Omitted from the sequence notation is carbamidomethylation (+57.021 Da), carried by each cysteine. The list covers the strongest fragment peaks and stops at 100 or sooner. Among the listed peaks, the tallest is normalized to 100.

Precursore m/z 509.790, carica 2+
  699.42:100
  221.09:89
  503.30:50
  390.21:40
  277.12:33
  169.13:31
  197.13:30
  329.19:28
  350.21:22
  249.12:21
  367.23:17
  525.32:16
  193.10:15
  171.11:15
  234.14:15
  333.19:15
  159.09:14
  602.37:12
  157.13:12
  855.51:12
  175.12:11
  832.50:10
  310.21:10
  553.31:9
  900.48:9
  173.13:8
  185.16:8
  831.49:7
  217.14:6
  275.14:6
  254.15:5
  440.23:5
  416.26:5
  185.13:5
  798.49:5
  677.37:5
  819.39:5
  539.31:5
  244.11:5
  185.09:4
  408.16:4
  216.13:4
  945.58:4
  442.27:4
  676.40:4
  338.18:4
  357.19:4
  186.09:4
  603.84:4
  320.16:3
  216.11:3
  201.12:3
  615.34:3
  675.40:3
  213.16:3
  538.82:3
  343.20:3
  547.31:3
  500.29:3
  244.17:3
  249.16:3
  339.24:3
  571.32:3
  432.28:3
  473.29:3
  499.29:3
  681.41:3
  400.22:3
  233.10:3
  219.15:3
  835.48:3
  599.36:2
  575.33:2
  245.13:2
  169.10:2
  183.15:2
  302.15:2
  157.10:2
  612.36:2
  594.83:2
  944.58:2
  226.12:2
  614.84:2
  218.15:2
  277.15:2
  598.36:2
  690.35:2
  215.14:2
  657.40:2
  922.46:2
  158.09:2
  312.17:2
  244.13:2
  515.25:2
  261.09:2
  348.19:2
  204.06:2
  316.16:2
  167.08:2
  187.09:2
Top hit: YGVPVIGWK (99%)
Modified residues: none
Theoretical neutral mass: 1017.5648 Da
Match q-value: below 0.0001
Precursor neutral mass: 1017.565 Da
Order not fixed by the main ion series: W8-K9
Marked peaks: [(157.10, "int(GV)"), (159.09, "Imm-W"), (169.13, "int(VP-28)"), (171.11, "int(IG)"), (185.16, "int(VI-28)"), (193.10, "a2"), (197.13, "int(VP)"), (213.16, "int(VI)"), (216.11, "int(GW-28)"), (221.09, "b2"), (244.11, "int(GW)"), (254.15, "int(GVP)"), (302.15, "b3-18"), (310.21, "int(PVI)"), (316.16, "y2-17"), (320.16, "b3"), (333.19, "y2"), (350.21, "y6^2"), (357.19, "int(IGW)"), (367.23, "int(PVIG)"), (390.21, "y3"), (503.30, "y4"), (553.31, "int(PVIGW)"), (602.37, "y5"), (699.42, "y6"), (798.49, "y7"), (855.51, "y8")]

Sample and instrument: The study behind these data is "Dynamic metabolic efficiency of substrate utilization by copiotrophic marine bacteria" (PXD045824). The study's record names Alteromonas macleodii and Ruegeria pomeroyi DSS-3. Sample details: strain: DSS-3; material: cells; medium: glucose + acetate. The digestion used trypsin. Measurements were performed with Orbitrap Fusion as the instrument.